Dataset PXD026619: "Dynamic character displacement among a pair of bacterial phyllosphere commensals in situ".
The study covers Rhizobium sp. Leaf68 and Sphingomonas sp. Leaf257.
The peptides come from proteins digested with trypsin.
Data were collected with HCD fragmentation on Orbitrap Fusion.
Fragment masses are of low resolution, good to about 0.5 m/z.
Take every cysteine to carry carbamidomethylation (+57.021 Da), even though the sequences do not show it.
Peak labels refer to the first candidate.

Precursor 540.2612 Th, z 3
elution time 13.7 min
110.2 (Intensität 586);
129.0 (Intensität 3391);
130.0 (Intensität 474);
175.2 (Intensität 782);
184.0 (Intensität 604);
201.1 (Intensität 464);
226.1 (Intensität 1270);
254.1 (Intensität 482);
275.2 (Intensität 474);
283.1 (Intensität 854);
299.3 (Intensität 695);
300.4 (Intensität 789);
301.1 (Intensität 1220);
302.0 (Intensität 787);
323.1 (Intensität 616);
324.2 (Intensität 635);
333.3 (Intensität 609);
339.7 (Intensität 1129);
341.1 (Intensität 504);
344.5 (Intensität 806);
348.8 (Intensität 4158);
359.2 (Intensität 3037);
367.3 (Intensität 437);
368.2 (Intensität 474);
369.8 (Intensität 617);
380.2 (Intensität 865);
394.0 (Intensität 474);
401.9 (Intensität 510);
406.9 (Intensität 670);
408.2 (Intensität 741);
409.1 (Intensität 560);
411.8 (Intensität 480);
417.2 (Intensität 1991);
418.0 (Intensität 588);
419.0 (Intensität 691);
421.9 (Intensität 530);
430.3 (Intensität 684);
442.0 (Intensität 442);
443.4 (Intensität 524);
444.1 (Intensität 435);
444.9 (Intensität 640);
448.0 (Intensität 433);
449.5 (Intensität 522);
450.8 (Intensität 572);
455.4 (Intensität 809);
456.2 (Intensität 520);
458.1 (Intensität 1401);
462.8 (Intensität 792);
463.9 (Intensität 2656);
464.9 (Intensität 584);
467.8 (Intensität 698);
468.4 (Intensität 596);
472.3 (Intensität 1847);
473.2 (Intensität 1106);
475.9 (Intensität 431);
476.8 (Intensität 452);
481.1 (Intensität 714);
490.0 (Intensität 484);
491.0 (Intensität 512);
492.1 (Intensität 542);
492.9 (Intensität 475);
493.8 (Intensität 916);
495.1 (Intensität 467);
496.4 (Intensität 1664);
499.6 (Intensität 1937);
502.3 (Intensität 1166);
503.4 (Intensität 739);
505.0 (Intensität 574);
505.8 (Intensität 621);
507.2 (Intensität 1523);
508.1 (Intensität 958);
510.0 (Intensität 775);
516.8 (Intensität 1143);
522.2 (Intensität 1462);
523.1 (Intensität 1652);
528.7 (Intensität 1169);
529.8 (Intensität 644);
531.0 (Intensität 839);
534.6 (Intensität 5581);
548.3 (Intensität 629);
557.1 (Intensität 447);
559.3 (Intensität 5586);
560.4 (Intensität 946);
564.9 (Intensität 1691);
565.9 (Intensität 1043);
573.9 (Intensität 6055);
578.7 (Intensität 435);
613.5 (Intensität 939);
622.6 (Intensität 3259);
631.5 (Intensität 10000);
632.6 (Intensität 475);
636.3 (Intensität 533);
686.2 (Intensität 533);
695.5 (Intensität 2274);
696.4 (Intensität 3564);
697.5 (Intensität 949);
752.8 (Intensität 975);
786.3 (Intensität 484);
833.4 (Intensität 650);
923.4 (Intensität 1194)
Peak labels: y1 +R at 175.2; y3 +PS at 359.2; y4 +I at 472.3; y5 +S at 559.3; y6 +H at 696.4; y6(2+) at 348.8; y7 +H at 833.4; y7(2+) at 417.2; y11(2+) at 573.9; y12(2+) +D at 631.5; y13(2+) +K at 695.5; y13(3+) at 463.9; y14(2+) +D at 752.8; y14(3+) at 502.3; b6(2+) at 301.1; b8 +GQ at 786.3; b9 +H at 923.4; b10(2+) +H at 531.0; y11-H2O(2+) at 564.9; b10-NH3(2+) or b10-H2O(2+) at 522.2; parent-H2O(3+) at 534.6; y5 M+1 at 560.4; y6 M+1 at 697.5
Best hit: NDKDAGGQHHSIPSR (very strong)
Modifications: none | Bond coverage: 11 of 14 | Measured neutral mass: 1617.762 Da